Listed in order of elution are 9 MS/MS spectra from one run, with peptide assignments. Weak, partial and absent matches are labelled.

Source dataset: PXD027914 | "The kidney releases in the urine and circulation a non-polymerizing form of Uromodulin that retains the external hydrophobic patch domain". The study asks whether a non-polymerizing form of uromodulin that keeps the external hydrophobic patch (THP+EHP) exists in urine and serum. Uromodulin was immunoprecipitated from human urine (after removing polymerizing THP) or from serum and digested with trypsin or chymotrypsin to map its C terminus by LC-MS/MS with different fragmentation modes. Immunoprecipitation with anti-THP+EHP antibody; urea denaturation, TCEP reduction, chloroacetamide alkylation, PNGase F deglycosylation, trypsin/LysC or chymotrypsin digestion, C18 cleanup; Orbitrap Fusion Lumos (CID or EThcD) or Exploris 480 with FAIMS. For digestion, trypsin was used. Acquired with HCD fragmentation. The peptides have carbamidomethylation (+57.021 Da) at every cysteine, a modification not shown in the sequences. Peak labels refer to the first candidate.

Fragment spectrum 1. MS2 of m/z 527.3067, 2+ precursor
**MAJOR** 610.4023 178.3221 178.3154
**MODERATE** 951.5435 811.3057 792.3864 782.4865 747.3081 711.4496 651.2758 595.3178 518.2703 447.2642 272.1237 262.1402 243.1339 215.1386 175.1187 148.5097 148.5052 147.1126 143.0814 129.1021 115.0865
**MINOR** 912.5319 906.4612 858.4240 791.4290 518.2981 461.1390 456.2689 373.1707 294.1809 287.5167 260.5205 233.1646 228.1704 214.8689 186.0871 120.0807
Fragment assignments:
175.1187	y1
610.4023	y5
711.4496	y6
782.4865	y7
456.2689	y8++
143.0814	b2
272.1237	b3
447.2642	y8-H2O++
115.0865	a2
518.2981	precursor-H2O++
373.1707	AEAT internal
Interpretation: AAEATPPIKR
How sure: strong
Observed mass: 1052.599 Da

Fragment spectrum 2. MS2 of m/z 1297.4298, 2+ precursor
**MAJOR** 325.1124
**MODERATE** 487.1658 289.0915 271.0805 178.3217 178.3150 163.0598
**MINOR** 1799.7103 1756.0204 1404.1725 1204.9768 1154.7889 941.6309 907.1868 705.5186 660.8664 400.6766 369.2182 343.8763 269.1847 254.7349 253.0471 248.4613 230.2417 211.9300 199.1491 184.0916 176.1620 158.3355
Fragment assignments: none
Interpretation: no reliable match
Observed mass: 2592.845 Da

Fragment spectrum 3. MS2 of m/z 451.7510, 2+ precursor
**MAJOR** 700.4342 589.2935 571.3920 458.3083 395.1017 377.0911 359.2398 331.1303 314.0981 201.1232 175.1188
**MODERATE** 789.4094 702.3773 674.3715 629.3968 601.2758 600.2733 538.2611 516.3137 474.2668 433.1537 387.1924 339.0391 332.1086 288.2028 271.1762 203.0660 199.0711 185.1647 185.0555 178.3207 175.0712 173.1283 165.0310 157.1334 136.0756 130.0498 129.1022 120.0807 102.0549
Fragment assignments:
175.1188	y1
288.2028	y2
359.2398	y3
458.3083	y4
571.3920	y5
700.4342	y6
203.0660	b2
332.1086	b3
271.1762	y2-NH3
185.0555	b2-H2O
314.0981	b3-H2O
175.0712	a2
102.0549	Imm-E
Interpretation: DSELVALR
How sure: very strong
Observed mass: 901.487 Da

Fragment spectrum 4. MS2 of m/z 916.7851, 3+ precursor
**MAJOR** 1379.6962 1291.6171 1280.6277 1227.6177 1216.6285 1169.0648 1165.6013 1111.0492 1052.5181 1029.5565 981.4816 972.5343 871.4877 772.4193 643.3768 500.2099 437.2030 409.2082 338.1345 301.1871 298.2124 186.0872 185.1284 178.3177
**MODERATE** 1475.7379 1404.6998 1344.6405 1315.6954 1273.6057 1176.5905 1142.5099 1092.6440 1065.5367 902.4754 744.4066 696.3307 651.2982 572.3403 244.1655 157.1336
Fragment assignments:
244.1655	y2
301.1871	y3
572.3403	y6
643.3768	y7
772.4193	y8
871.4877	y9
186.0872	b2
500.2099	b5
298.2124	LAL internal
Interpretation: NAGQEPIFTDTLALDM[Oxidation]GSVEASLAGPK
How sure: strong
Observed mass: 2747.333 Da

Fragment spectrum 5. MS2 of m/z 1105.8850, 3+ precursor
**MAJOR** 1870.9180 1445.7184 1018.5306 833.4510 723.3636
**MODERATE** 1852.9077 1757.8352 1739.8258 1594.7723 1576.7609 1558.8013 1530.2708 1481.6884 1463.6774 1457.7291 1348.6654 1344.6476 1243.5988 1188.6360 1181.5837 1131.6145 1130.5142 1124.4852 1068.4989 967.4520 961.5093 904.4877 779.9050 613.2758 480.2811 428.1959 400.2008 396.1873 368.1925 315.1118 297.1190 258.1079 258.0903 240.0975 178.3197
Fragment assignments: none
Interpretation: no peptide assigned
Observed mass: 3314.633 Da

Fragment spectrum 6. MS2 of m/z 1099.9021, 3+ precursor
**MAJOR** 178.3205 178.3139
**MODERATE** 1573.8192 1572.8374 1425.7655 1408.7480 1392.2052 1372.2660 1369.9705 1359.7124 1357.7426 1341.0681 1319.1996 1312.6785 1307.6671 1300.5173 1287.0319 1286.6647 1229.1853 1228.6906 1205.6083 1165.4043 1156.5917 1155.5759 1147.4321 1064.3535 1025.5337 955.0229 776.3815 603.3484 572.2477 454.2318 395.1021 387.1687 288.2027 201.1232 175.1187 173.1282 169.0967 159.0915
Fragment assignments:
175.1187	y1
288.2027	y2
603.3484	y5
1025.5337	y9
1312.6785	y12
1425.7655	y13
1572.8374	y14
1155.5759	y21++
776.3815	b7
1408.7480	y13-NH3
Interpretation: DGVDYLLLVATYLDSSFLTSVADVHSLDLR
How sure: strong
Observed mass: 3296.684 Da

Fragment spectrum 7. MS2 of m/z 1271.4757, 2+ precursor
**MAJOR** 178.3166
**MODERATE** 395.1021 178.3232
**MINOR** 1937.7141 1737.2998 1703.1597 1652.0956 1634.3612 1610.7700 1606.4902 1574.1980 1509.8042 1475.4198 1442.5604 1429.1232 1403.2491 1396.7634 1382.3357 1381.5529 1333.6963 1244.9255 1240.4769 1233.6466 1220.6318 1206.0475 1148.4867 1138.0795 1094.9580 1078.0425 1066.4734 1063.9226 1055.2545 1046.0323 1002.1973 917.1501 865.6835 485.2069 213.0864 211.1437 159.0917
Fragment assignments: none
Interpretation: unknown
Observed mass: 2540.937 Da

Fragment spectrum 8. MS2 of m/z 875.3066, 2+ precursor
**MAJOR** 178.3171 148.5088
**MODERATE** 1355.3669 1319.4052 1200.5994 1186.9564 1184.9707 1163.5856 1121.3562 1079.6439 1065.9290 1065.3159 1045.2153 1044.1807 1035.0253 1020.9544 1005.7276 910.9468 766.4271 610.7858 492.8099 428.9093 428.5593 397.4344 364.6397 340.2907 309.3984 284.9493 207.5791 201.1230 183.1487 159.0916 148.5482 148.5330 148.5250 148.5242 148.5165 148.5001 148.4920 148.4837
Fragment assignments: none
Interpretation: none found
Observed mass: 1748.599 Da

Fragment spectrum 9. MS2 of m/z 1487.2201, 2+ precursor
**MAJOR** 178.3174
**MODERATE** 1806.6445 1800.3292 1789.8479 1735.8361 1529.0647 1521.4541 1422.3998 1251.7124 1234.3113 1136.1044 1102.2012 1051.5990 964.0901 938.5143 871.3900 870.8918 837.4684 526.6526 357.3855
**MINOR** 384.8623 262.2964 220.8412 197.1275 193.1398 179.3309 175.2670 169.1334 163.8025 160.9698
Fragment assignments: none
Interpretation: unknown
Observed mass: 2972.426 Da